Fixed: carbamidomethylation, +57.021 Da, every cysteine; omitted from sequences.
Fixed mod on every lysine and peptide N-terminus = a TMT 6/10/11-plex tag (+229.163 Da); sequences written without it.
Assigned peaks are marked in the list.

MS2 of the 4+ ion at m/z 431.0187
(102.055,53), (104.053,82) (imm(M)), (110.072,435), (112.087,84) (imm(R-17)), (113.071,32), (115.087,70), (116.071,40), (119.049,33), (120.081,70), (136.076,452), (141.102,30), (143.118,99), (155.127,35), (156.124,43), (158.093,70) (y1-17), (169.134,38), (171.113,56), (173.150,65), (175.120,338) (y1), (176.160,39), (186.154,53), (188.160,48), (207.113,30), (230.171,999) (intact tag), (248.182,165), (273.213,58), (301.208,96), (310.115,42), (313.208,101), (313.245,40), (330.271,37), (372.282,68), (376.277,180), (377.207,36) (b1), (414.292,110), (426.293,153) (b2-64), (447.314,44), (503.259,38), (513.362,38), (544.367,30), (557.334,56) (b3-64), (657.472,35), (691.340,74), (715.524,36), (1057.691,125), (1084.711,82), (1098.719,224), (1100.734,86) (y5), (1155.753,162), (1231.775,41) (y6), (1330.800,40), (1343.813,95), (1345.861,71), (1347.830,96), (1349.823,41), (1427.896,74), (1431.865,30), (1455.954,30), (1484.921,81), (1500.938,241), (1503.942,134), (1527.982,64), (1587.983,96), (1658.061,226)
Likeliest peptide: M[+15.9949]LMPKKNR
Match confidence: 90%
Formula: C67[13C]12H140N17[15N]3O17S2
Calculated monoisotopic mass: 1720.0460 Da
Backbone bonds with an ion: 4 of 7
Measured neutral mass: 1720.046 Da

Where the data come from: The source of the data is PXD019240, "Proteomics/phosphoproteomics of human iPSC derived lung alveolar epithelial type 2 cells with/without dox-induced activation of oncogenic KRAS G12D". The sample material stems from Homo sapiens. Sample details: strain: iPSC line with NKX2-1 GFP and SFTPC tdTomato reporters; material: iPSC-derived alveolar epithelial type 2 cells; genotype: doxycycline-inducible KRAS G12D in AAVS1; extract: whole proteome; tmt mix: doxycycline vs vehicle. Digestion was done with trypsin. The instrument used was Q Exactive HF-X. Fragment m/z values are singly charged equivalents where a charge could be assigned, and as recorded otherwise.